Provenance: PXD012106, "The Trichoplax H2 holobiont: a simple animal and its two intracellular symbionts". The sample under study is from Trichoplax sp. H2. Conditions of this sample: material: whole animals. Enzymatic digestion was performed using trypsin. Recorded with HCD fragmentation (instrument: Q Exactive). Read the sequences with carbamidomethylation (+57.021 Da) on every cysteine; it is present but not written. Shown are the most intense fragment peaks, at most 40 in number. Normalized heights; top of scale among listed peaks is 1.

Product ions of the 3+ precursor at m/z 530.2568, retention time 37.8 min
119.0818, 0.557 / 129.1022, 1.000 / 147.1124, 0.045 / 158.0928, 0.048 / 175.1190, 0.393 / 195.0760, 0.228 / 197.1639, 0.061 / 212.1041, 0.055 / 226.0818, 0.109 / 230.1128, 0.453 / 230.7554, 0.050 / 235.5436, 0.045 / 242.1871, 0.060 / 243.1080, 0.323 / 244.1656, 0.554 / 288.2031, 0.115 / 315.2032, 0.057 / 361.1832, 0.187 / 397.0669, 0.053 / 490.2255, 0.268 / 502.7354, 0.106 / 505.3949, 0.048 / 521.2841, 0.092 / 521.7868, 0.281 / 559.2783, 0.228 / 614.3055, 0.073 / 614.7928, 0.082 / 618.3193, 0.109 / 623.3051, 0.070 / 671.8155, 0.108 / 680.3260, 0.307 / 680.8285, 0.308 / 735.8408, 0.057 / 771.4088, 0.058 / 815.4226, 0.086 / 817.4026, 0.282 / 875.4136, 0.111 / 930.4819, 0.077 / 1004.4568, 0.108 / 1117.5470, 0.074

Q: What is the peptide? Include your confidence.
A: TQNQIEEQKEADR (0.99)

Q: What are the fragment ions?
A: 230.1128 b2, 175.1190 y1, 680.8285 y11(2+) iso1, 680.3260 y11(2+), 490.2255 y4, 559.2783 y9(2+), 361.1832 y3, 875.4136 y7, 618.3193 y5, 671.8155 y11-NH3(2+), 1004.4568 y8, 502.7354 y8(2+), 614.7928 b10(2+), 1117.5470 y9, 614.3055 y10-H2O(2+), 623.3051 y10(2+), 735.8408 y12-NH3(2+), 212.1041 b2-H2O, 158.0928 y1-NH3

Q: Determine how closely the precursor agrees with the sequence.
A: From the calculated m/z, 530.2569, an error of -0.2 ppm follows.